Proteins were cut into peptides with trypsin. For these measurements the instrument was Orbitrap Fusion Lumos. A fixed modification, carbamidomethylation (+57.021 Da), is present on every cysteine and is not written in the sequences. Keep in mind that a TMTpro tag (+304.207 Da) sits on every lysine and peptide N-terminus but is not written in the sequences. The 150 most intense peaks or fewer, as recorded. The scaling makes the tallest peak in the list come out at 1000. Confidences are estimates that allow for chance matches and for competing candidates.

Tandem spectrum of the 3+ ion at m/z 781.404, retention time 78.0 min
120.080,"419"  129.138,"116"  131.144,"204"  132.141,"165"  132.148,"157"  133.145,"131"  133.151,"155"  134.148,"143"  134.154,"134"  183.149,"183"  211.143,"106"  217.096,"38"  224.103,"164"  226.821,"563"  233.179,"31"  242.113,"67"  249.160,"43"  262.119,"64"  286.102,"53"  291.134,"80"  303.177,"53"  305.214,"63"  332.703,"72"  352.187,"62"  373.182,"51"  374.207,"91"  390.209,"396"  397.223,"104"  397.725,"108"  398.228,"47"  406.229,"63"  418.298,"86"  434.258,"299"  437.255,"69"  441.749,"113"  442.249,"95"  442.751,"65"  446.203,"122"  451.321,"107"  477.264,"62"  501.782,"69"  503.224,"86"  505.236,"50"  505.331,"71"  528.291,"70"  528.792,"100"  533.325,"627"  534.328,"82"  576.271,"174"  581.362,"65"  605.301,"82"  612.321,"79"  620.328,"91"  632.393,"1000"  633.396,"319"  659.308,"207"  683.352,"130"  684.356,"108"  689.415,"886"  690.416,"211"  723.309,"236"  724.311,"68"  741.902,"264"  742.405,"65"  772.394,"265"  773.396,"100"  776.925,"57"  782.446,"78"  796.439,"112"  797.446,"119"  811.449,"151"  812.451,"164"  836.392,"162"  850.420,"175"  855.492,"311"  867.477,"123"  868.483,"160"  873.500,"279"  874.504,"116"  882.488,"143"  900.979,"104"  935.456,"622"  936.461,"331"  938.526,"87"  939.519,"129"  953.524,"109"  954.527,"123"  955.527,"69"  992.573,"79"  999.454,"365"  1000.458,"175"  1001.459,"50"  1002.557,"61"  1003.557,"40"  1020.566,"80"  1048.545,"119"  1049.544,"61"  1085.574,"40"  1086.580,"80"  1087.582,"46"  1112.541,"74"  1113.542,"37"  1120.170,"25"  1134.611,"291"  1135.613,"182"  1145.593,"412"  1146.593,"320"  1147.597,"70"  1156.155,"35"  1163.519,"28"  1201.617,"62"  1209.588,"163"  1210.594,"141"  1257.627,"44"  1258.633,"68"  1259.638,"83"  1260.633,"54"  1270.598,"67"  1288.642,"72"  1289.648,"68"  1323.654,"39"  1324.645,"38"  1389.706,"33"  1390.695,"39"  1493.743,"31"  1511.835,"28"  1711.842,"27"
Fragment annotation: no assignments
Call: no peptide assigned